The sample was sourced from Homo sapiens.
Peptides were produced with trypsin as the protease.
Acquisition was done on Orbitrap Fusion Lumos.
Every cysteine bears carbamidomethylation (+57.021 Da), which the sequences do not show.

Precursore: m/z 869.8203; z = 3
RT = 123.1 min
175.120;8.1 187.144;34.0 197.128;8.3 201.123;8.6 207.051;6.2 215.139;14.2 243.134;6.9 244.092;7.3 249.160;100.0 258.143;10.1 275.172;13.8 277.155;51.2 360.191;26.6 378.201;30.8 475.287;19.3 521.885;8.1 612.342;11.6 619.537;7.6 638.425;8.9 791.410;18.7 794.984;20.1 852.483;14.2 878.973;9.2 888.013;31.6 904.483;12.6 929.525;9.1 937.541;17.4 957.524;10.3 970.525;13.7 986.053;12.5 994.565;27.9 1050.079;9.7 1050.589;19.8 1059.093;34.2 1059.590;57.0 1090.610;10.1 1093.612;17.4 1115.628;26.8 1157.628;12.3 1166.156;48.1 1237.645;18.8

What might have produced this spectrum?
YLTLENVADLVRPSPLTLHTVQK - 99%

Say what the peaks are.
{"187.144": "LT-CO internal", "197.128": "LT-H2O internal", "201.123": "TV internal", "215.139": "LT internal", "243.134": "LE internal", "244.092": "EN internal", "249.160": "a2", "258.143": "y2-NH3", "275.172": "y2", "277.155": "b2", "360.191": "b3-H2O", "378.201": "b3", "475.287": "y4", "612.342": "y5", "794.984": "y14++", "852.483": "y15++", "888.013": "y16++", "904.483": "b8", "937.541": "y17++", "986.053": "y18-NH3++", "994.565": "y18++", "1050.079": "y19-H2O++", "1050.589": "y19-NH3++", "1059.093": "y19++", "1059.590": "y19++ isotope", "1115.628": "y20++", "1157.628": "y21-NH3++", "1166.156": "y21++"}

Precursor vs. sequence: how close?
The expected m/z is 869.8217, making the error -1.6 ppm.

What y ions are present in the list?
y2, y4, y5, y14, y15, y16, y17, y18, y19, y20 and y21.